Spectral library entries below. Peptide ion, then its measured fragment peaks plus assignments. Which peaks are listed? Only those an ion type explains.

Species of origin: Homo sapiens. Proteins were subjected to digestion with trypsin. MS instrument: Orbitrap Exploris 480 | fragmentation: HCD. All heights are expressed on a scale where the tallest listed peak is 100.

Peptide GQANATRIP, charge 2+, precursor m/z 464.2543
  240.098 <4> b3-NH3
  257.124 <13> b3
  341.667 <5> b7-NH3++
  385.255 <6> y3
  486.303 <26> y4
  557.340 <31> y5
  654.356 <5> y6-NH3
  671.383 <52> y6
  699.352 <12> b7
  725.392 <5> y7-NH3
  742.419 <100> y7
  784.441 <9> a8
  812.436 <10> b8
Estimated confidence: 0.99